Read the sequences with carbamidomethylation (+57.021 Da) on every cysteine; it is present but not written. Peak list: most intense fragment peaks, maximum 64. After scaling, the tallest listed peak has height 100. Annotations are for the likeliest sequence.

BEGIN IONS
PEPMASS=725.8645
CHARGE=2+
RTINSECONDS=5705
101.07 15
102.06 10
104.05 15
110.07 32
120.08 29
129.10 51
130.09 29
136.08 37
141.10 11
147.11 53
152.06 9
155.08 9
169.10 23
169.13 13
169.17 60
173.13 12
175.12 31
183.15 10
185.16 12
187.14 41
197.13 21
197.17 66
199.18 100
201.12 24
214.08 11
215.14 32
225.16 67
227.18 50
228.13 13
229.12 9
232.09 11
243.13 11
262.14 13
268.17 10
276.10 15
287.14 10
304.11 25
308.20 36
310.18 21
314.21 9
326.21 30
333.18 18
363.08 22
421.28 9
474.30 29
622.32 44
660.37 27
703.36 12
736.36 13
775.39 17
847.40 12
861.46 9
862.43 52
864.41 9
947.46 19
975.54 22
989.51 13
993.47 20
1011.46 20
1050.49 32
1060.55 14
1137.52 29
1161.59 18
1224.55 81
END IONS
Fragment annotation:
ion	m/z
y1	175.12
y4	474.30
y6	660.37
y7	775.39
y8	862.43
y9	993.47
y10	1050.49
y11	1137.52
y12	1224.55
b2	227.18
b3	314.21
a2	199.18
int. SSG-H2O	214.08
int. SSG	232.09
int. SGM	276.10
imm M	104.05
Best candidate: LLSSGMSDADLVSR
Estimated confidence: confident, 99%
Could also be: none
Modifications: none; Elemental formula: C59H103N17O23S; Calculated mass: 1449.7133 Da; Share of listed intensity explained: 33%; Bond coverage: 9 of 13; Protein's organism: Caenorhabditis elegans; Stretches of unproven order: A9-D10, L11-S13

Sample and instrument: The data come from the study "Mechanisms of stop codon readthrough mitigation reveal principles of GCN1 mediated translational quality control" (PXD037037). The study's record names Caenorhabditis elegans and Homo sapiens. For digestion, trypsin was used. The fragmentation method was HCD, and the measurements were made on Q Exactive HF.